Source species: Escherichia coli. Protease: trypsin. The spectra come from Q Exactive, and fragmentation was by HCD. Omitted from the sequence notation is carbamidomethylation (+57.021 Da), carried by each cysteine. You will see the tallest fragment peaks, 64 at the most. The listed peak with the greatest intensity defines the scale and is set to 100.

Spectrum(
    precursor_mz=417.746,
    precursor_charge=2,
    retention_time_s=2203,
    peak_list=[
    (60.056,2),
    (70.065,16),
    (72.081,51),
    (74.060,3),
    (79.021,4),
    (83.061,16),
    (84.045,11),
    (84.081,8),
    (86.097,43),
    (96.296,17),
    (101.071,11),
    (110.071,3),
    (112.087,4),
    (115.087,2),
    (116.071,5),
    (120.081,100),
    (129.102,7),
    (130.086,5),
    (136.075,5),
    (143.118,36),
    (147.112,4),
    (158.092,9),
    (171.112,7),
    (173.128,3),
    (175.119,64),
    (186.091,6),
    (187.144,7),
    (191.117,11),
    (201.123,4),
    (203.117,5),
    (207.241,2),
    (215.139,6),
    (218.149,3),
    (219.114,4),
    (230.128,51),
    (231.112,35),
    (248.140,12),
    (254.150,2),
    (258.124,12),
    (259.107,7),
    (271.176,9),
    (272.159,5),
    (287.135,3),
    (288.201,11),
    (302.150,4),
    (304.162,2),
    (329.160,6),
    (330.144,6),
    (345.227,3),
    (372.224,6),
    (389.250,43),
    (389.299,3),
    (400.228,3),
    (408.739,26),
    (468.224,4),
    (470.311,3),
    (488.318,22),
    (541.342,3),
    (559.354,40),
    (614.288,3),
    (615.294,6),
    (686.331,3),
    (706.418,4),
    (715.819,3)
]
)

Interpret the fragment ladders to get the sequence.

With m/z 417.746 and charge 2+, the precursor has a neutral mass of 833.477 Da.

y ladder from the C-terminus, baseline water + proton = 19.018:
y1 175.119: +156.101 = R
y2 288.201: +113.082 = L/I
y3 389.250: +101.049 = T
y4 488.318: +99.068 = V
y5 559.354: +71.036 = A
y6 706.418: +147.064 = F
Subtracting the last y ion from MH+: 128.07 = Q

The peptide assignment is QFAVTLR, for which the calculated mass is 833.476 Da. The steps do not tell L from I, so the letters chosen there are not shown by the ladders.

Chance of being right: 99%
Explained peaks: 72.081 immonium V, 74.060 immonium T, 84.045 immonium Q-NH3, 86.097 immonium L/I, 101.071 a1, 112.087 immonium R-NH3, 120.081 immonium F, 143.118 internal-AV-CO, 158.092 y1-NH3, 171.112 internal-AV, 173.128 internal-VT-CO, 175.119 y1, 187.144 internal-TL-CO, 191.117 internal-FA-CO, 201.123 internal-VT, 215.139 internal-TL, 219.114 internal-FA, 248.140 a2, 254.150 internal-AVT-H2O, 258.124 b2-H2O, 259.107 b2-NH3, 271.176 y2-NH3, 272.159 internal-AVT, 288.201 y2, 329.160 b3-H2O, 330.144 b3-NH3, 372.224 y3-NH3, 389.250 y3, 408.739 precursor-H2O(2+), 470.311 y4-H2O, 488.318 y4, 541.342 y5-H2O, 559.354 y5, 706.418 y6